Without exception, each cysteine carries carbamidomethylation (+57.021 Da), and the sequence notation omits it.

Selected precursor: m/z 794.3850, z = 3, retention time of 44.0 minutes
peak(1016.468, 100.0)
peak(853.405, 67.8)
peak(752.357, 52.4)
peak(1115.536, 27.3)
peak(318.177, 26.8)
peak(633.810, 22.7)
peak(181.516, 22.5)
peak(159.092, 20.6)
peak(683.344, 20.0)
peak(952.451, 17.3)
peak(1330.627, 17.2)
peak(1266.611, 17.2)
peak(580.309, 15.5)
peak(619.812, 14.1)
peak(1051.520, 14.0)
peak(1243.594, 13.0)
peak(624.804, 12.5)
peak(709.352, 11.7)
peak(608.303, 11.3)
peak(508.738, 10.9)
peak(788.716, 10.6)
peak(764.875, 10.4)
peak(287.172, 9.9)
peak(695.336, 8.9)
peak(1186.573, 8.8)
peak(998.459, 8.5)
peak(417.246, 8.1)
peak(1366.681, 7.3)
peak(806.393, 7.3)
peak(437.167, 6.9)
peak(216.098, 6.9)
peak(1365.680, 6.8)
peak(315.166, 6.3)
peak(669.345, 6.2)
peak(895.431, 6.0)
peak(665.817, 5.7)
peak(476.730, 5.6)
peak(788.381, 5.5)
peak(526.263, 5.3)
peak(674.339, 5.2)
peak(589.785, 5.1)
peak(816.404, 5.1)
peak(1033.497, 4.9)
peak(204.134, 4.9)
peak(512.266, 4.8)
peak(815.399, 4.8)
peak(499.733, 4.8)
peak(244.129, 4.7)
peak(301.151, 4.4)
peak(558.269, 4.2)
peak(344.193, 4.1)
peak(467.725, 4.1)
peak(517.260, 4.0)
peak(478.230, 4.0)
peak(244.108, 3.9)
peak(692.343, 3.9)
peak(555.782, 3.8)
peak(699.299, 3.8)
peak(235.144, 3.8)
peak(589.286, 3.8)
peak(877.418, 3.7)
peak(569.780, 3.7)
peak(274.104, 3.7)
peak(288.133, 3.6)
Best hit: TGKGTYTWGVSGAVYTGDYVNGK (99%)
Modifications: none
Elemental formula: C107H157N27O35
Share of listed intensity explained: 90%
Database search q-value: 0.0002
Protein match: Radial spoke protein 10 (RSP10, Q27YU4)
Observed mass: 2380.133 Da
Residues the ladder does not order: T1-K3, T5-Y6, G22-K23
Peak assignments:
y_2	204.134
y_3	318.177
y_4	417.246
y_5	580.309
y_6	695.336
y_7	752.357
y_8	853.405
y_9	1016.468
y_9++	508.738
y_10	1115.536
y_10++	558.269
y_11	1186.573
y_12	1243.594
y_13	1330.627
y_13++	665.817
b_3	287.172
b_4	344.193
b_6	608.303
b_7	709.352
b_8	895.431
b_9	952.451
b_9++	476.730
b_10	1051.520
b_10++	526.263
b_11++	569.780
b_13	1266.611
b_13++	633.810
b_14	1365.680
b_14++	683.344
b_15++	764.875
b_16++	815.399
y_3-NH3	301.151
y_9-H2O	998.459
y_9-H2O++	499.733
b_8-H2O	877.418
b_9-H2O++	467.725
b_10-H2O++	517.260
b_12-H2O++	589.286
b_13-H2O++	624.804
b_14-H2O++	674.339
b_16-H2O++	806.393
precursor-H2O+++	788.381
precursor-NH3+++	788.716
int. SGA	216.098
int. WG	244.108
int. GVS	244.129
int. TGD	274.104
int. TW	288.133
int. VSGA	315.166
int. YTGD	437.167
Imm-W	159.092
b_12-H2O++ isotope	589.785
b_14 isotope	1366.681

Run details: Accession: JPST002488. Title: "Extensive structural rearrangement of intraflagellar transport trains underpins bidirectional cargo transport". The sample analysed here came from Chlamydomonas reinhardtii. Sample details: strain: CC-4422 (dhc1b-3, mt+); genotype: dhc1b-3 temperature-sensitive dynein-2 heavy chain mutant; material: cilia; treatment: 34 °C for 10 hours, in situ DSSO cross-linking; medium: Tris-acetate-phosphate (TAP); extract: DSSO cross-linked peptides, size exclusion chromatography fraction; fraction: SEC C4. Digested with trypsin. Instrument for these spectra: Orbitrap Eclipse.